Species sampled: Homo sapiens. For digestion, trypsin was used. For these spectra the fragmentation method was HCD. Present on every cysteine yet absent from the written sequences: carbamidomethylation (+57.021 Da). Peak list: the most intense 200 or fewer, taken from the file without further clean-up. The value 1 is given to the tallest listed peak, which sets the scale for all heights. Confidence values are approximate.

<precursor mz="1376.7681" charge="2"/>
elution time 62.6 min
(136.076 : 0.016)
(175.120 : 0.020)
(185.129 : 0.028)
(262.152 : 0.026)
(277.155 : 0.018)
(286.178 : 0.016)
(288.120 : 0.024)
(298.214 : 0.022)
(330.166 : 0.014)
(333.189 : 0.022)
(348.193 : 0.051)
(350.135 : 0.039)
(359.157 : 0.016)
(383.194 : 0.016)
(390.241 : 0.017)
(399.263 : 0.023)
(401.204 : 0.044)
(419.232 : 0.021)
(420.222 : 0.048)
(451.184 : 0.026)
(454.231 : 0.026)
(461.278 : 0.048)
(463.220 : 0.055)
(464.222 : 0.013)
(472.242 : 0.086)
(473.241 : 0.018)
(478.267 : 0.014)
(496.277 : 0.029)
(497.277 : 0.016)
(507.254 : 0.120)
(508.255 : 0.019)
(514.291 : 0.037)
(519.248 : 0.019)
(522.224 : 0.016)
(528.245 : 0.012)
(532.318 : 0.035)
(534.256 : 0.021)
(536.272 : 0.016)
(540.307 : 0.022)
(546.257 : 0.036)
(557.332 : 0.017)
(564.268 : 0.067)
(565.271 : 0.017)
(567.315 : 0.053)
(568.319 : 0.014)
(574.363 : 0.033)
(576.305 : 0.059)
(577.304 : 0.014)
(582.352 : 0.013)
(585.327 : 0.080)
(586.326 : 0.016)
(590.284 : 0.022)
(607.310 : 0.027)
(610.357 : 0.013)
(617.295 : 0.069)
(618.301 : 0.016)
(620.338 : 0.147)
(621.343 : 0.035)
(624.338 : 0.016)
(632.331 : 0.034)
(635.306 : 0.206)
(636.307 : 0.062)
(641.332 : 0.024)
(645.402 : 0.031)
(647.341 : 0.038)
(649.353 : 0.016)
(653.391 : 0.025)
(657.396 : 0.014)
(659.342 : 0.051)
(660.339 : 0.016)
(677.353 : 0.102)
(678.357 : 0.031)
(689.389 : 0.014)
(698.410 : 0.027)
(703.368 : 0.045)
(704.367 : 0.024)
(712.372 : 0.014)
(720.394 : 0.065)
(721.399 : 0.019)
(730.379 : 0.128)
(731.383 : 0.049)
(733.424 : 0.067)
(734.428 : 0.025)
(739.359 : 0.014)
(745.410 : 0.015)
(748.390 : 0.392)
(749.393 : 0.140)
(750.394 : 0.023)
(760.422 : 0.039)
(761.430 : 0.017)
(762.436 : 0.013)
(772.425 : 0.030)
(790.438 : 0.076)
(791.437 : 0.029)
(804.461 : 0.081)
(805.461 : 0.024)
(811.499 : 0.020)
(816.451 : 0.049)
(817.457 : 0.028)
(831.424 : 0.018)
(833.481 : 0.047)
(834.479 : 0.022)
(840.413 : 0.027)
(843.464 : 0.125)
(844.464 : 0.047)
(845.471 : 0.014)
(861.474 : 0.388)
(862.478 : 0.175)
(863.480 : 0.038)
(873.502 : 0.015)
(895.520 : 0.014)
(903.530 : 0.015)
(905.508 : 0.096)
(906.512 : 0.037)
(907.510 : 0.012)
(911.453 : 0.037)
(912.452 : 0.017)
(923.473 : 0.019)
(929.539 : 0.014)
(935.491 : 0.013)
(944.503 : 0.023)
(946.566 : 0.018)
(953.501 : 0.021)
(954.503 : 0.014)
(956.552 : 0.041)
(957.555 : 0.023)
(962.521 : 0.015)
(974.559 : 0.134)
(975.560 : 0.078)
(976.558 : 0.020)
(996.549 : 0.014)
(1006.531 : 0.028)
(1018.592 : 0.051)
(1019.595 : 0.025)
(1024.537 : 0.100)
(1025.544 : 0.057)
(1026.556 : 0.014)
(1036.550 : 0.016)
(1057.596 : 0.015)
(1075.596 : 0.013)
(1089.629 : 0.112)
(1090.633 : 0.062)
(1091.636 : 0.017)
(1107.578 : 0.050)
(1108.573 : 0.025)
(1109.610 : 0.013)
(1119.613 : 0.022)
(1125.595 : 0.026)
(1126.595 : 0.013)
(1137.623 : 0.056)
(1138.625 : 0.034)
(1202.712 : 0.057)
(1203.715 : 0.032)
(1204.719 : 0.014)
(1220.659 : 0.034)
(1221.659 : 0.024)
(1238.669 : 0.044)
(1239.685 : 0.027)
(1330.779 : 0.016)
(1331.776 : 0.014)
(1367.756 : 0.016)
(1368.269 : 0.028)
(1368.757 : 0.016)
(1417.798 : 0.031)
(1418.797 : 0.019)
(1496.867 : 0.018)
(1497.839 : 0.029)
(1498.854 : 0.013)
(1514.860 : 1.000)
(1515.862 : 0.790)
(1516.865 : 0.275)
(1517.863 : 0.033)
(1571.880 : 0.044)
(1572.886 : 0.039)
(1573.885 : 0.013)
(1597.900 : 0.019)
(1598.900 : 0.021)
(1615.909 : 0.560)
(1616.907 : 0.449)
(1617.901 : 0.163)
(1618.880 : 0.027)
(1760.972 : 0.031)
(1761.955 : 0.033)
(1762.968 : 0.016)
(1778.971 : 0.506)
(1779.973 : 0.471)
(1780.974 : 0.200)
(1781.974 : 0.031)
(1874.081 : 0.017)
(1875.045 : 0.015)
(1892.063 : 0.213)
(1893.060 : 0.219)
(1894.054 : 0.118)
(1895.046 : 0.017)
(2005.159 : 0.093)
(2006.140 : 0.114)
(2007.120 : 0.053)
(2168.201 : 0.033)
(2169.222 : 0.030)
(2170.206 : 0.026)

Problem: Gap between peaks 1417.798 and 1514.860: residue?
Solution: It works out to 97.062, which fits proline (P) (residue mass 97.053).

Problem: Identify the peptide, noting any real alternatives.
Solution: IALTDAYLLYTPSQIALTAILSSASR (confidence 99%)

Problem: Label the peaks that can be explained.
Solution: [(136.076, "immonium Y"), (175.120, "y1"), (185.129, "b2"), (262.152, "y2"), (277.155, "internal YL"), (286.178, "internal ALT"), (288.120, "internal TDA"), (298.214, "b3"), (330.166, "internal LTD"), (333.189, "y3"), (348.193, "internal AYL"), (350.135, "internal DAY"), (390.241, "internal YLL"), (399.263, "b4"), (401.204, "internal ALTD"), (420.222, "y4"), (451.184, "internal TDAY"), (461.278, "internal AYLL"), (463.220, "internal DAYL"), (464.222, "internal DAYL iso1"), (496.277, "b5-18"), (497.277, "internal PSQIA"), (507.254, "y5"), (508.255, "y5 iso1"), (514.291, "b5"), (557.332, "a6"), (567.315, "b6-18"), (568.319, "b6-18 iso1"), (585.327, "b6"), (586.326, "b6 iso1"), (610.357, "internal PSQIAL"), (620.338, "y6"), (621.343, "y6 iso1"), (720.394, "a7"), (721.399, "a7 iso1"), (730.379, "b7-18"), (731.383, "b7-18 iso1"), (733.424, "y7"), (734.428, "y7 iso1"), (748.390, "b7"), (749.393, "b7 iso1"), (750.394, "b7 iso2"), (804.461, "y8"), (805.461, "y8 iso1"), (833.481, "a8"), (834.479, "a8 iso1"), (843.464, "b8-18"), (844.464, "b8-18 iso1"), (845.471, "b8-18 iso2"), (861.474, "b8"), (862.478, "b8 iso1"), (863.480, "b8 iso2"), (905.508, "y9"), (906.512, "y9 iso1"), (907.510, "y9 iso2"), (946.566, "a9"), (956.552, "b9-18"), (957.555, "b9-18 iso1"), (974.559, "b9"), (975.560, "b9 iso1"), (976.558, "b9 iso2"), (1018.592, "y10"), (1019.595, "y10 iso1"), (1075.596, "y20-18(2+)"), (1089.629, "y11"), (1090.633, "y11 iso1"), (1091.636, "y11 iso2"), (1119.613, "b10-18"), (1137.623, "b10"), (1138.625, "b10 iso1"), (1202.712, "y12"), (1203.715, "y12 iso1"), (1204.719, "y12 iso2"), (1220.659, "b11-18"), (1221.659, "b11-18 iso1"), (1238.669, "b11"), (1330.779, "y13"), (1331.776, "y13 iso1"), (1367.756, "precursor-18(2+)"), (1368.269, "precursor-18(2+) iso1"), (1417.798, "y14"), (1418.797, "y14 iso1"), (1497.839, "y15-17"), (1498.854, "y15-17 iso1"), (1514.860, "y15"), (1515.862, "y15 iso1"), (1516.865, "y15 iso2"), (1517.863, "y15 iso3"), (1597.900, "y16-18"), (1598.900, "y16-18 iso1"), (1615.909, "y16"), (1616.907, "y16 iso1"), (1617.901, "y16 iso2"), (1760.972, "y17-18"), (1761.955, "y17-17"), (1762.968, "y17-17 iso1"), (1778.971, "y17"), (1779.973, "y17 iso1"), (1780.974, "y17 iso2"), (1781.974, "y17 iso3"), (1875.045, "y18-17"), (1892.063, "y18"), (1893.060, "y18 iso1"), (1894.054, "y18 iso2"), (1895.046, "y18 iso3"), (2168.201, "y20"), (2169.222, "y20 iso1")]

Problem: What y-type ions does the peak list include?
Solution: y1, y2, y3, y4, y5, y6, y7, y8, y9, y10, y11, y12, y13, y14, y15, y16, y17, y18 and y20.

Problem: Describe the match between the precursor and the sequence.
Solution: Taking 1376.7602 as the calculated m/z, the error equals +5.7 ppm.